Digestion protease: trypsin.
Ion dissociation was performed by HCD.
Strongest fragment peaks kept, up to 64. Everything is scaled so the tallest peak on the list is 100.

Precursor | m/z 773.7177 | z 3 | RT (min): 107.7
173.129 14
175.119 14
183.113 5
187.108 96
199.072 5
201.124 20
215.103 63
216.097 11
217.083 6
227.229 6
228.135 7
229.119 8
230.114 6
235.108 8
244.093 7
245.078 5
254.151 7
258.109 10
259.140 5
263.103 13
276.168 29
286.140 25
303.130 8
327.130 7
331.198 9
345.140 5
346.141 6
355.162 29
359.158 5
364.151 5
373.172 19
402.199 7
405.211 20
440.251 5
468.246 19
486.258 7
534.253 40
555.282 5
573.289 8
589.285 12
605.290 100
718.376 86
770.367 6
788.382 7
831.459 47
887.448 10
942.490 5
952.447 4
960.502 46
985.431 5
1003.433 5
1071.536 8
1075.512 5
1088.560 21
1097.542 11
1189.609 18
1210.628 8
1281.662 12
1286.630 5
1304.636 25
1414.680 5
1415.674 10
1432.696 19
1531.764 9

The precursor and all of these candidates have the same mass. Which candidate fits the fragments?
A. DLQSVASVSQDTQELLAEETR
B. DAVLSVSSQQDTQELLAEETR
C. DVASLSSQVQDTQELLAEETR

Option C: DVASLSSQVQDTQELLAEETR. Counting the matched b and y ions gives 14 for A, 15 for B and 20 for C.

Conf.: 99%
Annotation: y1 at 175.119 | y2 at 276.168 | y3 at 405.211 | y4 at 534.253 | y5 at 605.290 | y6 at 718.376 | y7 at 831.459 | y8 at 960.502 | y9 at 1088.560 | y10 at 1189.609 | y11 at 1304.636 | y12 at 1432.696 | y13 at 1531.764 | b2 at 215.103 | b3 at 286.140 | b4 at 373.172 | b5 at 486.258 | b6 at 573.289 | b8 at 788.382 | b9 at 887.448 | y2-NH3 at 259.140 | y8-H2O at 942.490 | y9-NH3 at 1071.536 | y11-H2O at 1286.630 | y12-H2O at 1414.680 | y12-NH3 at 1415.674 | b4-H2O at 355.162 | b5-H2O at 468.246 | b6-H2O at 555.282 | b8-H2O at 770.367 | a2 at 187.108 | int. SL-CO at 173.129 | int. SL-H2O at 183.113 | int. DT-H2O at 199.072 | int. SL at 201.124 | int. SQ at 216.097 | int. DT at 217.083 | int. QV at 228.135 | int. TQ at 230.114 | int. QD at 244.093 | int. QE at 258.109 | int. SSQ at 303.130 | int. QDT-H2O at 327.130 | int. QDT at 345.140 | int. TQE at 359.158 | int. SSQV at 402.199